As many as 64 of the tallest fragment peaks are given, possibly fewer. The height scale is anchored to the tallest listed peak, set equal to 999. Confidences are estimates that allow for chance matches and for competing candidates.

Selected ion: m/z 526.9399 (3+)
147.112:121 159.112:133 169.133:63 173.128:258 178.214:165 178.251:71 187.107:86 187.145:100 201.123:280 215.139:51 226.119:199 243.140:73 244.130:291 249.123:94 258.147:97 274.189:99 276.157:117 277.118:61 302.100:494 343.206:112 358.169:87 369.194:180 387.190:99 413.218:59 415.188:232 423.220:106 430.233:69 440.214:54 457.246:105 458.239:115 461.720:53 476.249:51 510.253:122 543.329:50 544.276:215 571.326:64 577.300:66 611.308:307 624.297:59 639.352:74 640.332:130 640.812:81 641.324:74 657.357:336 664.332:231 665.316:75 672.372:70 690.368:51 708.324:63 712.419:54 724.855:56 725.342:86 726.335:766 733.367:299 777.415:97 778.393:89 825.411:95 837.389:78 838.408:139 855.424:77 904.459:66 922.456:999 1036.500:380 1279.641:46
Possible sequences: {"ISVDKNPVDTSFEK": "99%"}
Modifications: none; Molecular formula: C69H111N17O25; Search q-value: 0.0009; Order not shown by the fragments: D4-K5
Peak annotations: {"y1": 147.112, "internal SV-CO": 159.112, "a2": 173.128, "internal SV": 187.107, "b2": 201.123, "internal DK": 244.130, "internal FE-CO": 249.123, "y2-H2O": 258.147, "y2": 276.157, "internal FE": 277.118, "b7-NH3++": 369.194, "y3": 423.220, "internal SVDK": 430.233, "internal VDKN": 457.246, "b9-NH3++": 476.249, "y4": 510.253, "y5": 611.308, "b6-H2O": 639.352, "b6-NH3": 640.332, "b6": 657.357, "y6-H2O": 708.324, "y13-NH3++": 724.855, "y6": 726.335, "y13++": 733.367, "y7": 825.411, "y8-H2O": 904.459, "y8": 922.456, "y9": 1036.500, "y11": 1279.641}

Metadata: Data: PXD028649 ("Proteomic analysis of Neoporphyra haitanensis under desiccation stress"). The origin of the sample is Pyropia haitanensis. Sample details: material: thalli; treatment: hydrated (control). Digestion of the proteins employed trypsin. Note that the data were acquired on Orbitrap Fusion Lumos with HCD fragmentation.